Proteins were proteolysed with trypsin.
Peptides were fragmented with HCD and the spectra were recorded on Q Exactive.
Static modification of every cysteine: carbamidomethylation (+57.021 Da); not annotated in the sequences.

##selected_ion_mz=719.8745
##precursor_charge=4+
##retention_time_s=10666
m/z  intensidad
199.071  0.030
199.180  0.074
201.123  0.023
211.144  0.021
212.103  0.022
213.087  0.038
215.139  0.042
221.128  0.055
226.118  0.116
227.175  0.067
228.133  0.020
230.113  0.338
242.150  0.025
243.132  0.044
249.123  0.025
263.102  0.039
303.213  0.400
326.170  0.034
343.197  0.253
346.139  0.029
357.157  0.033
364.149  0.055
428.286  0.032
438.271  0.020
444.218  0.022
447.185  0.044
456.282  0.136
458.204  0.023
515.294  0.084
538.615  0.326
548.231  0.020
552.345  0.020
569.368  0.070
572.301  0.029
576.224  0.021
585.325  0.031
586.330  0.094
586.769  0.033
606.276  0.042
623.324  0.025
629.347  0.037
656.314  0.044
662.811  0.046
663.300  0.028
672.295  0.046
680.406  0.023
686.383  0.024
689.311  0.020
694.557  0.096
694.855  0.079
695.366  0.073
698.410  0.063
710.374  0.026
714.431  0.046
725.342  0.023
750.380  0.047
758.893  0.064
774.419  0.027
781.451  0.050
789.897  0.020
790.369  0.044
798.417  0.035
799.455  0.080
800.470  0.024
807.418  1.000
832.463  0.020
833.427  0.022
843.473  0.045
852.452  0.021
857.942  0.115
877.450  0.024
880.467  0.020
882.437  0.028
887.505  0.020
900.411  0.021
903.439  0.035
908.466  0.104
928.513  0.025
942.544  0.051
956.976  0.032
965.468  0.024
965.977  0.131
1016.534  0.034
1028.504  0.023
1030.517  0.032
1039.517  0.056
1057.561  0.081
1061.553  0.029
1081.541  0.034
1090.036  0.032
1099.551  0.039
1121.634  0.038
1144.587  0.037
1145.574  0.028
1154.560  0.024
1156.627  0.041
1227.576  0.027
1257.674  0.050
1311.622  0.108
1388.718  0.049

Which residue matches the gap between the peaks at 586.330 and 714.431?
The spacing of 128.101 matches lysine (K), whose residue mass is 128.095.

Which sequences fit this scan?
TQLILETFDTTPQMTVDVEKAPDKR [near certain]

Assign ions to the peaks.
199.18: int(LI-28), 201.12: int(TV), 212.10: b2-18, 213.09: b2-17, 215.14: int(LE-28), 221.13: int(TF-28), 226.12: int(PQ), 227.18: int(LI), 230.11: b2, 242.15: int(QL), 243.13: int(LE), 249.12: int(TF), 263.10: int(FD), 303.21: y2, 326.17: b3-17, 343.20: b3, 346.14: int(TFD-18), 357.16: int(PQM), 364.15: int(TFD), 428.29: a4, 438.27: b4-18, 456.28: b4, 458.20: int(TPQM), 515.29: y4, 538.62: y14^3, 552.35: b5-17, 569.37: b5, 572.30: y15^3, 586.33: y5, 629.35: y11^2, 680.41: b6-18, 694.86: y12^2, 698.41: b6, 714.43: y6, 750.38: y13-17^2, 758.89: y13^2, 781.45: b7-18, 798.42: y14-18^2, 799.46: b7, 807.42: y14^2, 843.47: y7, 857.94: y15^2, 908.47: y16^2, 928.51: b8-18, 942.54: y8, 956.98: y17-18^2, 965.98: y17^2, 1030.52: y18-18^2, 1039.52: y18^2, 1057.56: y9, 1061.55: b9, 1090.04: y19^2, 1144.59: b10-18, 1145.57: b10-17, 1154.56: y20^2, 1156.63: y10, 1257.67: y11, 1388.72: y12

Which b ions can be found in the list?
b2, b3, b4, b5, b6, b7 and b9.

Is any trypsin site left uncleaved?
Count: 2. Location: after K20 and K24.

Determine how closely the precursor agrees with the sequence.
Theory gives m/z 719.8732; the error is then +1.8 ppm.